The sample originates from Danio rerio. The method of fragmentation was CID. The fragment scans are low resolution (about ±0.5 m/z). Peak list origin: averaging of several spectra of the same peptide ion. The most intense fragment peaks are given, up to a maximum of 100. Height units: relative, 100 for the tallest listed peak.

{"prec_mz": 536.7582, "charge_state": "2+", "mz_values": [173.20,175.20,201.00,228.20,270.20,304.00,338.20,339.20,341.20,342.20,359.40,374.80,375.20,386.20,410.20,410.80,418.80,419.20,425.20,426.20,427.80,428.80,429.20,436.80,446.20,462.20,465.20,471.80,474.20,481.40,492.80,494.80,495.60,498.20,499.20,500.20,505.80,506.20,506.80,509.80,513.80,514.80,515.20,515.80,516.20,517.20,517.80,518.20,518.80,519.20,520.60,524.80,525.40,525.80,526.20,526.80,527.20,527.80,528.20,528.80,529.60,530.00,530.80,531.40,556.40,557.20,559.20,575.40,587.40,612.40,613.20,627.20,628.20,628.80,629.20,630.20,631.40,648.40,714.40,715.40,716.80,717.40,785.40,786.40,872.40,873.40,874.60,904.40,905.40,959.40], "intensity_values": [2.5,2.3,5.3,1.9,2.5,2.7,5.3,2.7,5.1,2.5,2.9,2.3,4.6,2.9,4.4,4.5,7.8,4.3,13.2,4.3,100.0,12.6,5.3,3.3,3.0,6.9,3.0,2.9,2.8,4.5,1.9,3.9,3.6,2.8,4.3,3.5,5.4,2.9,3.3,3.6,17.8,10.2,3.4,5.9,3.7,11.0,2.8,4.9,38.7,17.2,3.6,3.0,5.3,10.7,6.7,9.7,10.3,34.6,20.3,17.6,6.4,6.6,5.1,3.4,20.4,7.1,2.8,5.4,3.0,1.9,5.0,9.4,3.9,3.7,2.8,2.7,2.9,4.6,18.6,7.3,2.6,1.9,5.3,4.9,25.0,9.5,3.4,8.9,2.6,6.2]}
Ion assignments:
  173.20 a2
  175.20 y1
  201.00 b2
  270.20 b3-H2O
  338.20 y2
  341.20 b4-H2O
  425.20 y3
  426.20 y3 isotope
  427.80 y8-H2O++
  446.20 b5
  499.20 b6-H2O
  517.20 b6
  527.80 precursor-H2O++
  556.40 y4
  627.20 y5
  628.20 y5 isotope
  648.40 b7
  714.40 y6
  715.40 y6 isotope
  717.40 b8-H2O
  785.40 y7
  872.40 y8
  873.40 y8 isotope
  959.40 y9
Rank 1: ISSASAMSYR
Confidence: very high
PTMs: none
Monoisotopic mass: 1071.5019 Da
Intensity explained: 44%
Order taken from the database: none